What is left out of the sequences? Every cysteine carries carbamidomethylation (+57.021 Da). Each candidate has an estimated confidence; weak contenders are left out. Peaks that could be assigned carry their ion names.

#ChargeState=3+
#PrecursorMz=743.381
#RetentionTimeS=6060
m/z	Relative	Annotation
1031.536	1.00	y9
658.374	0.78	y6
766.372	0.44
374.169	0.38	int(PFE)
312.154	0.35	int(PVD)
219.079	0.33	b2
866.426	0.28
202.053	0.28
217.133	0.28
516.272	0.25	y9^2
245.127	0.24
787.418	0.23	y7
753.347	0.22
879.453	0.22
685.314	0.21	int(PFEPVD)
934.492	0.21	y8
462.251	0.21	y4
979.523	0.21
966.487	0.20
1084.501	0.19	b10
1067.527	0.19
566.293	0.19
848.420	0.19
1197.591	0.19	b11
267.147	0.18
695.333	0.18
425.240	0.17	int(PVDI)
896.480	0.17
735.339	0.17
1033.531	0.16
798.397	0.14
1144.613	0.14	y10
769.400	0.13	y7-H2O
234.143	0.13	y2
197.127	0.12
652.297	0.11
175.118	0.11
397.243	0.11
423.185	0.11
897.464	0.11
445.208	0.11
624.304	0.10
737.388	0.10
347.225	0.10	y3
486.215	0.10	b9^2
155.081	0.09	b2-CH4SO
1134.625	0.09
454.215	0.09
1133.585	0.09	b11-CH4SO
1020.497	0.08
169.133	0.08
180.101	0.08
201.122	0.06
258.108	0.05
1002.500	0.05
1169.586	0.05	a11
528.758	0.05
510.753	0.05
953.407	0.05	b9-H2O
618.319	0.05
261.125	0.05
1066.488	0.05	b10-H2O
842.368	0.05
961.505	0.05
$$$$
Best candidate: AM[Oxidation]LESQGHTLIPFEPVDISK (very high, 99%)
Formula: C99H158N24O32S | Monoisotopic mass: 2227.1195 Da | Bonds covered: 10 of 19 | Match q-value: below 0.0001 | Stretches of unproven order: A1-M2, L3-T9, P15-V16, S19-K20

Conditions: The sample comes from Mytilus edulis. Sample details: material: digestive gland mitochondria; extract: phosphoprotein enrichment; treatment: normoxic control. Proteolysis: trypsin. The data come from Q Exactive.